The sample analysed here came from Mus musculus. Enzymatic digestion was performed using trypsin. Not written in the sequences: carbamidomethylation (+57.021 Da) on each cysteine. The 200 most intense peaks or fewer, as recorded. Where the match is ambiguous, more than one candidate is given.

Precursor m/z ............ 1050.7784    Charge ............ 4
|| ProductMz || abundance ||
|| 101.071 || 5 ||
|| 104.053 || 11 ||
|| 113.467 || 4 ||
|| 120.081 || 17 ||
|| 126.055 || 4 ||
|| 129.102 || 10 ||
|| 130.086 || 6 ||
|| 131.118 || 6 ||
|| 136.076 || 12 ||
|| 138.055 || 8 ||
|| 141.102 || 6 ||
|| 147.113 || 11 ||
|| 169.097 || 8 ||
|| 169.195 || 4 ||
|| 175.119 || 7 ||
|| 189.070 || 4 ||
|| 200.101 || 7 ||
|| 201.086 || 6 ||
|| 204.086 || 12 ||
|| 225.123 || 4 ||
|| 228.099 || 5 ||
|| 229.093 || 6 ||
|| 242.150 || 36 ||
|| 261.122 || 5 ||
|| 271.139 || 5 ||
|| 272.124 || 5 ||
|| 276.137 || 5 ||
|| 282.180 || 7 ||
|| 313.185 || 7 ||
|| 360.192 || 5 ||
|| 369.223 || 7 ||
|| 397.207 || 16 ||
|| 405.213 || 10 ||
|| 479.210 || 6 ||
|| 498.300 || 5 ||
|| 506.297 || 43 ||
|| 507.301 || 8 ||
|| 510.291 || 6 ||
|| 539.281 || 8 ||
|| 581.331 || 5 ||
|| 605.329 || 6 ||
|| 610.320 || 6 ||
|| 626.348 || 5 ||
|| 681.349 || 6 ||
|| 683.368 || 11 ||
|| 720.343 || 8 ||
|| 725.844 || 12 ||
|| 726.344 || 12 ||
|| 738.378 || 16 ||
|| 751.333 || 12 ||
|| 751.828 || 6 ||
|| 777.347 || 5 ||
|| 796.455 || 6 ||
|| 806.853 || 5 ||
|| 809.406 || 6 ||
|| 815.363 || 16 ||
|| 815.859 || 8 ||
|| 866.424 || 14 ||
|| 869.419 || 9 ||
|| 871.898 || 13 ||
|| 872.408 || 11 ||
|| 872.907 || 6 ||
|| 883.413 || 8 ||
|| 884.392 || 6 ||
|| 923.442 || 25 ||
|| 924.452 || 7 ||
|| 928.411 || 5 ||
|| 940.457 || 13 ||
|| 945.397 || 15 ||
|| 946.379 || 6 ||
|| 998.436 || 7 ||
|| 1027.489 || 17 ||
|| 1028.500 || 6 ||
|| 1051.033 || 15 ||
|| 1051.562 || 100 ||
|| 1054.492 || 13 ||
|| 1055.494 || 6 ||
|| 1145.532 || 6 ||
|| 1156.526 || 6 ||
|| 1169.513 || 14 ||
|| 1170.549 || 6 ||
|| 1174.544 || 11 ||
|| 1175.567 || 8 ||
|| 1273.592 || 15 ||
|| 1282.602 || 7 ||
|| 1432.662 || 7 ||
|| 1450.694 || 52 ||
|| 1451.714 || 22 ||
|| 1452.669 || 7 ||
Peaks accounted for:
147.113	y1
506.297	y4
809.406	y7
866.424	y8
923.442	y9
1054.492	y10
1169.513	y11
1282.602	y12
1450.694	y14
725.844	y14(2+)
242.150	b2
405.213	b3
605.329	b5
720.343	b6
883.413	b7
998.436	b8
1145.532	b9
1273.592	b10
129.102	y1-H2O
130.086	y1-NH3
1432.662	y14-H2O
225.123	b2-NH3
141.102	PA-CO internal
169.097	PA internal
189.070	MG internal
200.101	QA internal
201.086	AE internal
229.093	NN internal
261.122	PY internal
271.139	QAA internal
272.124	AAE internal
276.137	FQ internal
282.180	LPA internal
313.185	IQA internal
360.192	PYV internal
397.207	PALD internal
479.210	YSLD internal
101.071	imm Q
104.053	imm M
120.081	imm F
136.076	imm Y
507.301	y4 isotope
726.344	y14(2+) isotope
924.452	y9 isotope
1055.494	y10 isotope
Interpretation: LQYSLDYDFQNNQLLVGIIQAAELPALDMGGTSDPYVK (prob. 0.90)
Calculated monoisotopic mass: 4199.0773 Da
Explained intensity: 51%
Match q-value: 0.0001
From protein: Synaptotagmin-1 (Syt1, P46096)
Residues the ladder does not order: L1-Q2, S4-L5, N11-L24, P25-A26, T32-D34, P35-V37